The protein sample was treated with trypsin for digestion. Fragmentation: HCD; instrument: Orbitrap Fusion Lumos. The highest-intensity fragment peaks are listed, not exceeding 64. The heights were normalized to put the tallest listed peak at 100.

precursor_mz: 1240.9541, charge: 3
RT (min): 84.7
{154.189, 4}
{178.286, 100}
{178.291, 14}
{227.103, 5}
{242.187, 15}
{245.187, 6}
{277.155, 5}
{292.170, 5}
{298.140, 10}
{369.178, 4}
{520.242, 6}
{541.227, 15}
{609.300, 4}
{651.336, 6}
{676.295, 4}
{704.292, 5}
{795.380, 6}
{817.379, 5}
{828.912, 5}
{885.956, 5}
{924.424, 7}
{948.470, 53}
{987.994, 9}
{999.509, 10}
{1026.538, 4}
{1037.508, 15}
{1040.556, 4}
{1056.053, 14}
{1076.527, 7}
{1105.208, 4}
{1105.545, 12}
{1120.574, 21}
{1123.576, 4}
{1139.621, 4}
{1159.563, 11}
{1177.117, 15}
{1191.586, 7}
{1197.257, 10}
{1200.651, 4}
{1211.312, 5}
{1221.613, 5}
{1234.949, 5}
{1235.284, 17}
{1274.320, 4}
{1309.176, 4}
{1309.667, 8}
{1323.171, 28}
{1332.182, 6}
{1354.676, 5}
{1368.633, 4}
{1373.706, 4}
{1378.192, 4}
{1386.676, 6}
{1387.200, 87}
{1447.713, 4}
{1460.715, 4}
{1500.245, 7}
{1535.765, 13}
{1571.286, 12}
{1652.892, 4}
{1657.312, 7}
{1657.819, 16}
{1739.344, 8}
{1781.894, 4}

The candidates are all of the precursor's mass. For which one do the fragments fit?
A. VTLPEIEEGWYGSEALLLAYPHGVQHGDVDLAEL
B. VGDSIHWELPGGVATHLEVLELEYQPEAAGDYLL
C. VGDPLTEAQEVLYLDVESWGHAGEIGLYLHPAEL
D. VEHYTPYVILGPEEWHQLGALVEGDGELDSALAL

Choice B, VGDSIHWELPGGVATHLEVLELEYQPEAAGDYLL. b and y ions matched in the spectrum: 0 for A, 21 for B, 1 for C and 0 for D.

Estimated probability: 99%
Peaks accounted for: PE internal 227.103, y2 245.187, YL internal 277.155, PEA internal 298.140, PEAA internal 369.178, PEAAGD internal 541.227, b6 609.300, y6 651.336, b7 795.380, b16++ 828.912, b8 924.424, y9 948.470, b19++ 999.509, b9 1037.508, b20++ 1056.053, y10 1076.527, b21++ 1120.574, b22++ 1177.117, b11 1191.586, precursor-H2O+++ 1234.949, precursor-NH3+++ 1235.284, b24++ 1323.171, y12 1368.633, b25-H2O++ 1378.192, b25++ 1387.200, b27++ 1500.245, b28++ 1535.765, b29++ 1571.286, b31++ 1657.312, b31++ isotope 1657.819